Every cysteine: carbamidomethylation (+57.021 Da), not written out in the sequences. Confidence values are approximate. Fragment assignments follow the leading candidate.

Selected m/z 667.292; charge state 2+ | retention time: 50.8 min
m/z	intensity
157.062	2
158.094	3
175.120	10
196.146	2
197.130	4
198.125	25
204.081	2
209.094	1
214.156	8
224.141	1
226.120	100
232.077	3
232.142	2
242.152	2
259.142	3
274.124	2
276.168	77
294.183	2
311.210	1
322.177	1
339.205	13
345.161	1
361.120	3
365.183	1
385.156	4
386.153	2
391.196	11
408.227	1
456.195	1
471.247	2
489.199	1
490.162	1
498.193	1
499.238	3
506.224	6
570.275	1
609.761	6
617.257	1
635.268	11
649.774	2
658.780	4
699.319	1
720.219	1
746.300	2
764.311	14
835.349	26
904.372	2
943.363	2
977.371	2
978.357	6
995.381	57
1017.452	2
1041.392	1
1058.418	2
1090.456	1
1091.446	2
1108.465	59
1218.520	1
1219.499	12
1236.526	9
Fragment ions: 226.120 -> b2 | 276.168 -> y2 | 1108.465 -> y9 | 995.381 -> y8 | 835.349 -> y7 | 198.125 -> a2 | 764.311 -> y6 | 339.205 -> b3 | 1219.499 -> y10-NH3 | 391.196 -> y3 | 635.268 -> y5 | 175.120 -> y1 | 1236.526 -> y10 | 214.156 -> int. QI-CO | 609.761 -> y10-H2O^2 | 978.357 -> y8-NH3 | 506.224 -> y4 | 658.780 -> precursor-NH3^2 | 361.120 -> int. CAE | 499.238 -> b4 | 259.142 -> y2-NH3 | 158.094 -> y1-NH3 | 232.077 -> int. CA | 977.371 -> y8-H2O | 242.152 -> int. QI | 274.124 -> int. IC | 746.300 -> y6-H2O | 1058.418 -> b9 | 204.081 -> int. CA-CO | 1091.446 -> y9-NH3 | 1218.520 -> y10-H2O | 490.162 -> int. CAEE | 1041.392 -> b9-NH3 | 489.199 -> y4-NH3 | 498.193 -> y8^2 | 209.094 -> b2-NH3 | 1090.456 -> y9-H2O | 570.275 -> b5 | 322.177 -> b3-NH3 | 617.257 -> y5-H2O | 345.161 -> int. ICA | 699.319 -> b6 | 311.210 -> a3
Proposed sequence: PQICAEEDDTR
Conf.: high
Also possible: none close
PTMs: only the fixed ones; Molecular formula: C52H84N16O23S; Calculated monoisotopic mass: 1332.5616 Da; Intensity explained: 94%; Bond coverage: 10 of 10; Measured neutral mass: 1332.569 Da

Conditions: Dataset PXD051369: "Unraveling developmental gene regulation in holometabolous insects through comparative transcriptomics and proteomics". The sample derives from Bombyx mori. Sample conditions: material: whole animal; time: egg, freshly laid (white); stage: egg. The proteins underwent trypsin digestion. Instrument: Orbitrap Exploris 480; fragmentation: HCD.